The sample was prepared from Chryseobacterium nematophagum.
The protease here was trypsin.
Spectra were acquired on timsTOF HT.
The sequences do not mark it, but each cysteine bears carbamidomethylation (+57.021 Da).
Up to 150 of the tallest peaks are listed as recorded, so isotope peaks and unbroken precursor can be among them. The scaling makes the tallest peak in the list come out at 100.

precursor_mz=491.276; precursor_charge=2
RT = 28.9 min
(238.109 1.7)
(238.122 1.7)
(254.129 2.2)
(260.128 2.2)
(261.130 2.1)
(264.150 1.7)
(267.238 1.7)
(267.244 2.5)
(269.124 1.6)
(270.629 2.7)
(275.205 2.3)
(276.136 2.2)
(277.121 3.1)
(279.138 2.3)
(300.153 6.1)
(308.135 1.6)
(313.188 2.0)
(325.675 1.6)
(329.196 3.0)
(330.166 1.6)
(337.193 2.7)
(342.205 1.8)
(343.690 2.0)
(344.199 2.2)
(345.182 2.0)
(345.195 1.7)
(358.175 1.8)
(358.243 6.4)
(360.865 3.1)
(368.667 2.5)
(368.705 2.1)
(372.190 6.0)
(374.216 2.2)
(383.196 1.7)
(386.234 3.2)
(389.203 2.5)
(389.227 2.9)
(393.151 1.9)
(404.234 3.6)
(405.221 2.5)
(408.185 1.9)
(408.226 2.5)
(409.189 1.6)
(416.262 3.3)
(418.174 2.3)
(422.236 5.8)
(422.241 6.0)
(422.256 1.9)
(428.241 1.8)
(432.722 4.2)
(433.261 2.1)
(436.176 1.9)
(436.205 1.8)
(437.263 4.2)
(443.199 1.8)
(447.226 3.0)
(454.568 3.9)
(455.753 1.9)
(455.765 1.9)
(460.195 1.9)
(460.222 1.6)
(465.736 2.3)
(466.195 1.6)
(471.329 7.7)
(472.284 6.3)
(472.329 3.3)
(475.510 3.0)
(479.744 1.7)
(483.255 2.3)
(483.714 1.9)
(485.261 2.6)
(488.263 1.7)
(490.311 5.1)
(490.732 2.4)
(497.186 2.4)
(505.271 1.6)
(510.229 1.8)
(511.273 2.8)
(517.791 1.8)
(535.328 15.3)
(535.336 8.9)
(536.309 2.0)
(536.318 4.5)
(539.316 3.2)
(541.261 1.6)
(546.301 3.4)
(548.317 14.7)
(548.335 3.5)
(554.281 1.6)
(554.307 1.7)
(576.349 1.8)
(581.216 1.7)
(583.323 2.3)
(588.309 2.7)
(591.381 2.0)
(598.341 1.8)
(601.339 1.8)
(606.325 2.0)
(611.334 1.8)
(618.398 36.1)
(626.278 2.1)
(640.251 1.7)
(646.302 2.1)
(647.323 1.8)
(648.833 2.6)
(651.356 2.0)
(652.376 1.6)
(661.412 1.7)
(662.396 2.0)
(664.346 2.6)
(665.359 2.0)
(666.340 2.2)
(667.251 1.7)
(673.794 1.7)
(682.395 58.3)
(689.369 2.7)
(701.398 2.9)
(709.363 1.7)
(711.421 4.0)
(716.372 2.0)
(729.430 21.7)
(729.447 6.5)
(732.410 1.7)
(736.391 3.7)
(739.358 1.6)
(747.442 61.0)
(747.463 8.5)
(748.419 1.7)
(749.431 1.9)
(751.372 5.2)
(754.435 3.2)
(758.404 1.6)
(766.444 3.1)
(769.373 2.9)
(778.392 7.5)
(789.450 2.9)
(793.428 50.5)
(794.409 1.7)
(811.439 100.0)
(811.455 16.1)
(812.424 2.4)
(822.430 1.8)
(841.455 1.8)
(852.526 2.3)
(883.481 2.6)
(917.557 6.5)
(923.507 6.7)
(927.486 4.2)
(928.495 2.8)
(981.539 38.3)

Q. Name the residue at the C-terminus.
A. Lysine [K].

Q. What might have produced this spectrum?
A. GIEFLM[Oxidation]KK, 0.99

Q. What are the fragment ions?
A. 275.21 = y2, 422.24 = y3, 535.33 = y4, 682.40 = y5, 811.44 = y6, 300.15 = b3, 447.23 = b4, 358.24 = y3-CH4SO, 404.23 = y3-H2O, 405.22 = y3-NH3, 471.33 = y4-CH4SO, 618.40 = y5-CH4SO, 665.36 = y5-NH3, 747.44 = y6-CH4SO, 793.43 = y6-H2O, 794.41 = y6-NH3, 981.54 = precursor, 472.33 = y4-CH4SO iso1

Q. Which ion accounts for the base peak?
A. It is y6 at m/z 811.439: the last 6 residues (EFLMKK), charge 1+.